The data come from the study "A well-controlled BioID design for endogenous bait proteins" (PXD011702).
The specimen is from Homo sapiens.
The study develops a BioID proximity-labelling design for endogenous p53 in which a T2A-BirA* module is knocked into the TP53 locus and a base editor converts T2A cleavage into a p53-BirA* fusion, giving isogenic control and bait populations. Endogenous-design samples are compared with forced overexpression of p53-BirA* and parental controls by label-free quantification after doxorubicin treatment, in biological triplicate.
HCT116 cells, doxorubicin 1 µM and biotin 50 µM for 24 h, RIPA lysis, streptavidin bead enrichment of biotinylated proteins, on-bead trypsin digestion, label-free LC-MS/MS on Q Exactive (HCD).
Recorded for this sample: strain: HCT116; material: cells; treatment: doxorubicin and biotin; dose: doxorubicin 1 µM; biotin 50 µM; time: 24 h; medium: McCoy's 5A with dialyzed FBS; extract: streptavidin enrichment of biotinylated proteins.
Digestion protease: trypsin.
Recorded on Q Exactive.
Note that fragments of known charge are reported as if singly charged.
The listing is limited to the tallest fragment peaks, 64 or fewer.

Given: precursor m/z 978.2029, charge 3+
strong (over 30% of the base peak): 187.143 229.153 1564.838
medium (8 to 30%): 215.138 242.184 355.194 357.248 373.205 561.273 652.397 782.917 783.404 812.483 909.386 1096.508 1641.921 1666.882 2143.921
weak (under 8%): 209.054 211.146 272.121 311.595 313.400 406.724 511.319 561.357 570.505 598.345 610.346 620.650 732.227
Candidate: TISALAIAALAEAATPYGIESFDSVLKPL, 0.60
Measured neutral mass: 2931.587 Da
Annotation: 229.153 y2; 357.248 y3; 782.917 y14^2; 215.138 b2; 373.205 b4; 812.483 b9; 355.194 b4-H2O; 652.397 b7-H2O; 187.143 a2; 242.184 internal-LK; 272.121 internal-AEA